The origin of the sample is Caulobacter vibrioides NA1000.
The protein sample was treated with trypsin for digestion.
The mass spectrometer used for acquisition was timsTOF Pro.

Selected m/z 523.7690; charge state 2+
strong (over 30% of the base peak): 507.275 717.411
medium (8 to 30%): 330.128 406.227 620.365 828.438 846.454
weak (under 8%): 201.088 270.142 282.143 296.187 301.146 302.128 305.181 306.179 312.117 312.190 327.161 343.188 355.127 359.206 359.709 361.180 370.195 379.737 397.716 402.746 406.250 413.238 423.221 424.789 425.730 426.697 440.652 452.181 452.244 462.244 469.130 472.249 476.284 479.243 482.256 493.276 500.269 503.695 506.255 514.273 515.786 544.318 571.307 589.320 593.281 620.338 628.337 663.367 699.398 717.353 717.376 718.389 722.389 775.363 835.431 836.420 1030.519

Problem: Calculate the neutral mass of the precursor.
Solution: Taking the proton mass 1.00728 off the m/z and then multiplying by 2 gives 1045.523 Da.

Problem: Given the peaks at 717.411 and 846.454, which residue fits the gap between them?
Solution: It works out to 129.043, which fits glutamate (E) (residue mass 129.043).

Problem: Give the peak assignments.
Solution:
305.181 y_3 +SAK
406.227 y_4 +T
507.275 y_5 +T
620.365 y_6 +I
717.411 y_7 +P
359.206 y_7²⁺
846.454 y_8 +E
201.088 b_2 +AE
330.128 b_3 +E
699.398 y_7-H2O
828.438 y_8-H2O
479.243 y_9-H2O²⁺
312.117 b_3-H2O
312.190 internal PIT
413.238 internal PITT
500.269 internal PITTS
571.307 internal PITTSA

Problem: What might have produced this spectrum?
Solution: AEEPITTSAK
Conf.: confident, 99%
Also possible: -

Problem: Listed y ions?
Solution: y3, y4, y5, y6, y7 and y8.

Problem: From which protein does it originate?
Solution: Lon protease (lon, B8GX12), residues 778 to 787.

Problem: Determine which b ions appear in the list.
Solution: b2 and b3.